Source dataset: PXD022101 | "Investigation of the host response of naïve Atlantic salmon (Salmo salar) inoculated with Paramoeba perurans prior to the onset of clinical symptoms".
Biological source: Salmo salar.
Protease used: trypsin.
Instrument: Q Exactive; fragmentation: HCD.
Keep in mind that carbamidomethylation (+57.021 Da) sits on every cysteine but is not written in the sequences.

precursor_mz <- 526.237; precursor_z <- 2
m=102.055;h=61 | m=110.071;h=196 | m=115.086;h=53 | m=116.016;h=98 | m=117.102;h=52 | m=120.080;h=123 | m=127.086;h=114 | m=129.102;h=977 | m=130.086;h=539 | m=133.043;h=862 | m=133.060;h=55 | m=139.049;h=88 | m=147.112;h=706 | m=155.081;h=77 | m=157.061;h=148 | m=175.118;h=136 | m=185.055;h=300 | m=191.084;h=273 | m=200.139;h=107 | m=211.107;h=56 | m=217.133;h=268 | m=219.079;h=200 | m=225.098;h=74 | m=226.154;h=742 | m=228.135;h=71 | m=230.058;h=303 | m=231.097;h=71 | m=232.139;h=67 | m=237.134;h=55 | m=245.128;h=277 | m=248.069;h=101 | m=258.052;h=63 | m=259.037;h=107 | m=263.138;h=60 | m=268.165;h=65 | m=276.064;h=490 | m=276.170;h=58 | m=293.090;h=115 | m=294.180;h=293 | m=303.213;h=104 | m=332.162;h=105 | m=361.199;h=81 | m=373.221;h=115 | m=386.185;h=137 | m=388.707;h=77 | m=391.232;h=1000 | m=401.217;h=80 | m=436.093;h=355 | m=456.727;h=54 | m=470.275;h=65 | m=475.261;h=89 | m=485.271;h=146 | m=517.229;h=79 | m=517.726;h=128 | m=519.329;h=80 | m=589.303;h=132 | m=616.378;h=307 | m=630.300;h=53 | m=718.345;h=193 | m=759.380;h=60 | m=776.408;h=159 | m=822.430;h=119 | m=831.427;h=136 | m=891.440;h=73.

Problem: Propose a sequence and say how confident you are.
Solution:
- CDCPKPFK, 0.99

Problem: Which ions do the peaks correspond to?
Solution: 120.080 is immonium F | 129.102 is y1-H2O | 130.086 is y1-NH3 | 133.043 is a1 | 147.112 is y1 | 217.133 is int(PF-CO) | 226.154 is int(PK) | 245.128 is int(PF) | 248.069 is a2 | 258.052 is b2-H2O | 276.064 is b2 | 276.170 is y2-H2O | 294.180 is y2 | 373.221 is y3-H2O | 386.185 is int(CPK) | 388.707 is y6^2+ | 391.232 is y3 | 436.093 is b3 | 470.275 is int(PKPF) | 517.229 is precursor-H2O^2+ | 517.726 is precursor-NH3^2+ | 519.329 is y4 | 616.378 is y5 | 759.380 is y6-NH3 | 776.408 is y6 | 891.440 is y7

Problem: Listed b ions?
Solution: b2 and b3.

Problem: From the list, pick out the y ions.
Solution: y1, y2, y3, y4, y5, y6 and y7.